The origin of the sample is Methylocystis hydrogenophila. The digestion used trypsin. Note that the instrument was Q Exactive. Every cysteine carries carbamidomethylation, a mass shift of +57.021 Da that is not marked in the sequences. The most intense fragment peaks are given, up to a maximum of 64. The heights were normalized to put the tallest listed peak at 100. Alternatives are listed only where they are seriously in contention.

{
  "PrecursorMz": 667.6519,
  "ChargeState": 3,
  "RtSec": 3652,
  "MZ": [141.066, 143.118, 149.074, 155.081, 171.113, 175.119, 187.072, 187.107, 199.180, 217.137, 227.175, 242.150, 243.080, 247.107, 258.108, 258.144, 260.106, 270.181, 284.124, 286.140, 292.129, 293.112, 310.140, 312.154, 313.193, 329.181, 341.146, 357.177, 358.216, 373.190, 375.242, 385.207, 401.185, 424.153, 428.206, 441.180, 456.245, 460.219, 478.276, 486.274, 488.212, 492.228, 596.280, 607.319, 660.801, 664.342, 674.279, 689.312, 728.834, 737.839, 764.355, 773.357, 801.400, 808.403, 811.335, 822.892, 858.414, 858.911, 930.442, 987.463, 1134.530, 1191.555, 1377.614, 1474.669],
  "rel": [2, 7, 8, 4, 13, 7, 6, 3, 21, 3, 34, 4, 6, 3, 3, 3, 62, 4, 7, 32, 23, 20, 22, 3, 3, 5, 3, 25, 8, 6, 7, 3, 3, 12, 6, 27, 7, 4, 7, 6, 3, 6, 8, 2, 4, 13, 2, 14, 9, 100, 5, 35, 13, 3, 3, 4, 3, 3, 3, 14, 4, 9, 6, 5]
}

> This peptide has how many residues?
The peptide is 20 residues long.

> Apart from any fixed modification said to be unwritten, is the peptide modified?
No modifications to list.

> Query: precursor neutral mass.
Computed: 1999.934 Da. Method: (m/z − 1.00728) × 3.

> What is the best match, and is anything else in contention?
  ADVAVAPGEGFGEHGEGFVR [firm]

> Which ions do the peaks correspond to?
143.118,int VA-CO
155.081,int PG
171.113,int VA
175.119,y1
187.072,b2
242.150,int AVA
258.144,a3
270.181,int VAV
284.124,int PGE
286.140,b3
329.181,a4
341.146,int PGEG
357.177,b4
385.207,int DVAV
456.245,b5
478.276,y4
488.212,int PGEGF
596.280,y11²⁺
607.319,y5
660.801,y12²⁺
664.342,y6
689.312,y13²⁺
728.834,y14-H2O²⁺
737.839,y14²⁺
764.355,y15-H2O²⁺
773.357,y15²⁺
801.400,y7
822.892,y16²⁺
858.414,y17²⁺
858.911,y17²⁺ 13C
930.442,y8
987.463,y9
1134.530,y10
1191.555,y11
1377.614,y13
1474.669,y14

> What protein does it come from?
Aminotransferase (F7D13_05080, A0ABX6EFA2, Methylocystis rosea), residues 348 to 367; number of other genes with the same peptide: 1.

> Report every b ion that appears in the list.
b2, b3, b4 and b5.

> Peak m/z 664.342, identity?
The signal at m/z 664.342 is annotated y6: the last 6 residues (GEGFVR), charge 1+.